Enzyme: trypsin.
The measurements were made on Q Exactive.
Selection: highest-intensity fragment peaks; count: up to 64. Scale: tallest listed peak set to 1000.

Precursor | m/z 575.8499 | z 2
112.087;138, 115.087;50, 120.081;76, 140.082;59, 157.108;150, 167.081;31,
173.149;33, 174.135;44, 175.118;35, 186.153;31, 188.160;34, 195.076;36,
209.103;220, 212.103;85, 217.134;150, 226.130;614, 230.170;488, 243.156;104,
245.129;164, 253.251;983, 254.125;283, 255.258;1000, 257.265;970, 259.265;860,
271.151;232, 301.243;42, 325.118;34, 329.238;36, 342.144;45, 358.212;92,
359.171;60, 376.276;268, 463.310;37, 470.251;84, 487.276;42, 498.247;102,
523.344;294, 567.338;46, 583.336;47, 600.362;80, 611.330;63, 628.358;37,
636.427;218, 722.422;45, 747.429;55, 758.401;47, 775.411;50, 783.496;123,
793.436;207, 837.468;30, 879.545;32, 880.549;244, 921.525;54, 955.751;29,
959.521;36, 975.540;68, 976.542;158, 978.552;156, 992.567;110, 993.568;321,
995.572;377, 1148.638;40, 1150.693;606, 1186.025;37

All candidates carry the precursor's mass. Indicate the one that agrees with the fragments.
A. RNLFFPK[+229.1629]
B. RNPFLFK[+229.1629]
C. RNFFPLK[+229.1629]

B

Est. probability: 99%
Fragment assignments:
immonium R-17: 112.087
immonium F: 120.081
intact tag: 230.170
a2: 243.156
b2-17: 254.125
b2: 271.151
y1: 376.276
b4-17: 498.247
y2: 523.344
precursor-17^2: 567.338
a5: 600.362
b5-17: 611.330
b5: 628.358
y3: 636.427
b6-17: 758.401
y4: 783.496
y5: 880.549
precursor: 1150.693